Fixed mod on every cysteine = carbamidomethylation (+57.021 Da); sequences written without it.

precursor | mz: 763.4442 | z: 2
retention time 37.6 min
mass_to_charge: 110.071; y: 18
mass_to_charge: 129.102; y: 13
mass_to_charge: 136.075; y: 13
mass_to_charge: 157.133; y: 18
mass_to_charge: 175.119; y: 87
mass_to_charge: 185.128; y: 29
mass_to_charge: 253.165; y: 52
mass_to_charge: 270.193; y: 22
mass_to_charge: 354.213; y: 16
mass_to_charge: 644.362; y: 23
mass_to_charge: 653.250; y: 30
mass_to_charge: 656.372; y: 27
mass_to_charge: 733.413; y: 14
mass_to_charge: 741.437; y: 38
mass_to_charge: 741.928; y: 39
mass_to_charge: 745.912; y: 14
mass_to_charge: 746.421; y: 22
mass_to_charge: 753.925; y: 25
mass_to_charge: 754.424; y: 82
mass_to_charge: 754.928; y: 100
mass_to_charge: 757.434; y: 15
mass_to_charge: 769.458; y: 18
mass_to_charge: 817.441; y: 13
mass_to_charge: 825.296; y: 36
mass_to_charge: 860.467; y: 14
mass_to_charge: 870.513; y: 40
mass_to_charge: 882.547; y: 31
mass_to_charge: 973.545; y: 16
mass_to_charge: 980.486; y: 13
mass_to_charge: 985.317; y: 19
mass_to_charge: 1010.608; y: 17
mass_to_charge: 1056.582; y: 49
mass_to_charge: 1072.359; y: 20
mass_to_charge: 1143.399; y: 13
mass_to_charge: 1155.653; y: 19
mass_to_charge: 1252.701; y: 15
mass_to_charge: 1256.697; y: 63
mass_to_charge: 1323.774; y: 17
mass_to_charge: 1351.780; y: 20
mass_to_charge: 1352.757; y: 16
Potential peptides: {"LRTVGELIQNQVR": "confident, 99%"}
Modifications: none; Chemical formula: C65H116N22O20; Theoretical neutral mass: 1524.8736 Da; Precursor error: +0.1 ppm; Matched intensity: 53%; Species: Frankia alni; Neutral mass: 1524.874 Da; Residues whose order the peaks leave open: L1-R2, G5-E6, N10-Q11
Explained peaks:
m/z 175.119: y1+
m/z 253.165: b2-NH3+
m/z 270.193: b2+
m/z 354.213: b3-NH3+
m/z 656.372: b6+
m/z 754.928: prec-NH3++
m/z 757.434: y6+
m/z 769.458: b7+
m/z 870.513: y7+
m/z 882.547: b8+
m/z 1010.608: b9+
m/z 1056.582: y9+
m/z 1155.653: y10+
m/z 1252.701: b11+
m/z 1256.697: y11+
m/z 1323.774: a12+
m/z 1351.780: b12+

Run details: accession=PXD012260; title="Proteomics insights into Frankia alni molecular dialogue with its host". The analysed material came from Frankia alni ACN14a. Conditions of this sample: strain: ACN14a. The protease here was trypsin. Analysis was carried out on Q Exactive.